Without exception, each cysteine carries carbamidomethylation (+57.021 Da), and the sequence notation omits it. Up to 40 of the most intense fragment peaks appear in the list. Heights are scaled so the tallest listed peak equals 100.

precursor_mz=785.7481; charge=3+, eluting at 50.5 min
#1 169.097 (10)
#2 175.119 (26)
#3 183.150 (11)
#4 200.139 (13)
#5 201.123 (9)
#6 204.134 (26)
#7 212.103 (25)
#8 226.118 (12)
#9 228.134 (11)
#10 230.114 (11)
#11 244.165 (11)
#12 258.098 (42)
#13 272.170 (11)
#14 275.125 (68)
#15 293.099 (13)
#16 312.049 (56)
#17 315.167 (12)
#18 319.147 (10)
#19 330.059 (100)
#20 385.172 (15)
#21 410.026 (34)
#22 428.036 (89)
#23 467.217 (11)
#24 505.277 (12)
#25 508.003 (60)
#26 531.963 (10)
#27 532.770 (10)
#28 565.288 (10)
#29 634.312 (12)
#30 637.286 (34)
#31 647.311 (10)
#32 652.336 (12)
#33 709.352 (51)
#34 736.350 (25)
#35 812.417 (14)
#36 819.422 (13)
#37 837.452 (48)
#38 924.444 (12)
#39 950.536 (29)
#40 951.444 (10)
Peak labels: [(204.134, "y2"), (652.336, "y6"), (709.352, "y7"), (837.452, "y8"), (950.536, "y9"), (275.125, "b2"), (637.286, "b5"), (319.147, "b5^2"), (736.350, "b6"), (951.444, "b8"), (532.770, "b9^2"), (315.167, "y3-18"), (634.312, "y6-18"), (819.422, "y8-18"), (385.172, "b3-18"), (467.217, "b8-18^2"), (212.103, "int. GTA-18"), (230.114, "int. GTA")]
Top hit: HHQAYVTNLNNLIKGTAFEGK
How sure: 0.99
Close rivals: n/a
Formula: C105H163N31O31 | Theoretical neutral mass: 2354.2131 Da | Precursor error: +4.0 ppm | Matched intensity: 42% | Cleavages seen: 10 of 20 | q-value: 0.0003 | Precursor neutral mass: 2354.222 Da

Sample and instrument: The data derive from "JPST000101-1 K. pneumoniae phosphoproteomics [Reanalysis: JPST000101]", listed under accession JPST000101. Species: Klebsiella pneumoniae. Experimental condition: extract: phosphopeptide enrichment. Protein digestion was performed with trypsin. MS/MS acquired on TripleTOF 5600.